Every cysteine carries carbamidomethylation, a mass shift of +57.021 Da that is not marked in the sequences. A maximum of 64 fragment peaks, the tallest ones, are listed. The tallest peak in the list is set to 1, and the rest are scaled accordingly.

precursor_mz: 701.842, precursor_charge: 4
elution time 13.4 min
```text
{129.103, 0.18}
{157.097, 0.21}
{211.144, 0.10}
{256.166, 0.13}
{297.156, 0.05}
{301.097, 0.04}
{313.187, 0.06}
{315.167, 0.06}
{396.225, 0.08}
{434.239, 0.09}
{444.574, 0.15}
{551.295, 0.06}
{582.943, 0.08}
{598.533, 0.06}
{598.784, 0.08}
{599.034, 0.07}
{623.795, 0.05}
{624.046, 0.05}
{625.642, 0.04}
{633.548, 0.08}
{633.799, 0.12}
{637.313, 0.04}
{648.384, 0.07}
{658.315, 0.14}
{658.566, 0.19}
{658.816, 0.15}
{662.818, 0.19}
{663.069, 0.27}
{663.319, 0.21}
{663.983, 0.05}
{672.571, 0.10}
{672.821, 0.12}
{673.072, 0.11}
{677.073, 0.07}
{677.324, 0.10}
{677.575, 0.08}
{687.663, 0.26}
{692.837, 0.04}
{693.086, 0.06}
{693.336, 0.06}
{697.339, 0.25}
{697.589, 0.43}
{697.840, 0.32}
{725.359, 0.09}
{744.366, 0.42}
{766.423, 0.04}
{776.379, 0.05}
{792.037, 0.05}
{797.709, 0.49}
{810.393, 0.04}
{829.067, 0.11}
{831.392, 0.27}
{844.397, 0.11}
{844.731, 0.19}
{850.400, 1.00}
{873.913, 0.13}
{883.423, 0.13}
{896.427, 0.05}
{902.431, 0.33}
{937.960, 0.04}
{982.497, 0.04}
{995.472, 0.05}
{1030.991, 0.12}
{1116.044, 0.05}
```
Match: VGVGTCGIADKPM(ox)TQYQDTSKYNVR - 99%
Modified residues: oxidation on M13; Cleavages seen: 17 of 24; Protein: Survival of motor neuron-related-splicing factor 30 (SMNDC1, O75940); Protein positions: 209-233; Taxon: Homo sapiens; Precursor neutral mass: 2803.339 Da; Residues whose order the peaks leave open: P12-Q15, Y16-Q17, S20-K21, Y22-N23, V24-R25
Fragment annotation:
a2	129.10
b2	157.10
b3	256.17
b4	313.19
internal-ADK	315.17
b5-H2O	396.23
y7++	434.24
y4	551.30
y14+++	582.94
y15+++	625.64
y10++	637.31
y23++++	662.82
y23++++ iso1	663.07
y23++++ iso2	663.32
y16+++	663.98
y24++++	677.07
y24++++ iso1	677.32
y24++++ iso2	677.58
y17+++	687.66
y11-NH3++	692.84
b14-H2O++	693.34
prec-H2O++++	697.34
prec-NH3++++	697.59
prec-NH3++++ iso1	697.84
y18+++	725.36
b8	744.37
y6	766.42
y20+++	797.71
y21+++	831.39
b23+++	844.40
b23+++ iso1	844.73
y22+++	850.40
y14++	873.91
y23+++	883.42
y24+++	902.43
y15++	937.96
y8	982.50
y16++	995.47
y17++	1030.99
y19++	1116.04

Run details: Sample source (organism): Homo sapiens. Recorded for this sample: clinical group: histologically normal; time: fetal; material: ovary; extract: basic reversed-phase peptide fractionation; method: basic reversed-phase fractionation, LTQ Orbitrap Velos; fraction: 09. Digestion protease: trypsin. For these spectra the fragmentation method was HCD.